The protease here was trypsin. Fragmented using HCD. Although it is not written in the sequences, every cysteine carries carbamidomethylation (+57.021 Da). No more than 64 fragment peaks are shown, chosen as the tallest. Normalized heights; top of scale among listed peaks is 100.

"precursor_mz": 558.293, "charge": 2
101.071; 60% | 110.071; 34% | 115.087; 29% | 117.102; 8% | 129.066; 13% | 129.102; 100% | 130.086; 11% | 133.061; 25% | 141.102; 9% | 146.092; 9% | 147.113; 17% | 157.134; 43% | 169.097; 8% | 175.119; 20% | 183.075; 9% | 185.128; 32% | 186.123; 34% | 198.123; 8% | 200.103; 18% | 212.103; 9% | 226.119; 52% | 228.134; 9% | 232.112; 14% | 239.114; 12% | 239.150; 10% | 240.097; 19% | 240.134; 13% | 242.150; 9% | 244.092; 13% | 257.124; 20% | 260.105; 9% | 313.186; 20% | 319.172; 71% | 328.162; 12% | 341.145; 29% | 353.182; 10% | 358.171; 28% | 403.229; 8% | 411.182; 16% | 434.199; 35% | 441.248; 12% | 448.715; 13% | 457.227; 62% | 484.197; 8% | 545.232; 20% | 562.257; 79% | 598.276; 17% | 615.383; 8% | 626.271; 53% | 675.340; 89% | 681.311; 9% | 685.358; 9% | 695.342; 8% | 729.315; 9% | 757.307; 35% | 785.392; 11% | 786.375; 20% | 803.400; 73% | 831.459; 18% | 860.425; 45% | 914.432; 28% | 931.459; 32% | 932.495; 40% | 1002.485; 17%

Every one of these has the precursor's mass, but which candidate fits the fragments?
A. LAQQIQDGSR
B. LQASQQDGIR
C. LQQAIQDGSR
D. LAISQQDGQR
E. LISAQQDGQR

A, sequence LAQQIQDGSR.

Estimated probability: 0.99
Peak identities: 175.12 y1, 319.17 y3, 434.20 y4, 562.26 y5, 675.34 y6, 803.40 y7, 931.46 y8, 185.13 b2, 313.19 b3, 441.25 b4, 545.23 y5-NH3, 785.39 y7-H2O, 786.38 y7-NH3, 914.43 y8-NH3, 457.23 y8-H2O 2+, 157.13 a2, 200.10 int(AQ), 242.15 int(QI), 244.09 int(QD), 257.12 int(QQ), 328.16 int(AQQ), 101.07 imm(Q)